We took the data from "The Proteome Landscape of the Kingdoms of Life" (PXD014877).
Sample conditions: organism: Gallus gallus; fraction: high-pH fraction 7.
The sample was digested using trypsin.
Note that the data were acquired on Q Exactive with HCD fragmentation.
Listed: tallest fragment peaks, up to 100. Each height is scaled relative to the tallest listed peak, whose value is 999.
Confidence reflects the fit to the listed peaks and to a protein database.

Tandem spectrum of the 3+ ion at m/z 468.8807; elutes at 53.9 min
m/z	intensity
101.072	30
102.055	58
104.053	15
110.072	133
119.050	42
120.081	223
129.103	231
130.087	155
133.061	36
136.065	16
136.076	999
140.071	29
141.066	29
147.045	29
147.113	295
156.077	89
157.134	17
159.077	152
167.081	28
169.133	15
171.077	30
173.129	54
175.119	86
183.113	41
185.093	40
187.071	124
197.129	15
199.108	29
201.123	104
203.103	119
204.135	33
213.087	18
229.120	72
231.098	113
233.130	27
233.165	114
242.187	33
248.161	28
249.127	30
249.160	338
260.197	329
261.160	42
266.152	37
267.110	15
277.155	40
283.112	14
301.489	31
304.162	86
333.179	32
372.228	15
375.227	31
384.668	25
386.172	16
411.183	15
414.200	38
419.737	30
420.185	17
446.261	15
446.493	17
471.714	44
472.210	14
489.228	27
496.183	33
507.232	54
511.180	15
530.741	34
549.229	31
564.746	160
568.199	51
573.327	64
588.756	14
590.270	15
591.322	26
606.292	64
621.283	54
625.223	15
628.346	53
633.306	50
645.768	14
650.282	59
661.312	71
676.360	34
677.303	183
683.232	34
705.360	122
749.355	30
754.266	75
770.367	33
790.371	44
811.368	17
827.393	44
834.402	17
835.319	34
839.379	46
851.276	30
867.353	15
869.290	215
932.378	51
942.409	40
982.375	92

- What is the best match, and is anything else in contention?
  YLDAN[Deamidated]GHEEDIK - almost certain

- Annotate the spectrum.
    102.055 immonium E
  110.072 immonium H
  129.103 y1-H2O
  130.087 y1-NH3
  136.076 immonium Y
  147.113 y1
  159.077 internal-DA-CO
  187.071 internal-DA
  201.123 internal-LD-CO
  229.120 internal-LD
  242.187 y2-H2O
  249.160 a2
  260.197 y2
  267.110 internal-HE
  277.155 b2
  375.227 y3
  414.200 y7++
  471.714 y8++
  507.232 y9++
  511.180 internal-HEED
  564.746 y10++
  621.283 y11++
  633.306 y5
  770.367 y6
  827.393 y7

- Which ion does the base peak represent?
  The annotation at m/z 136.076 is immonium Y, which stands for the immonium ion of tyrosine.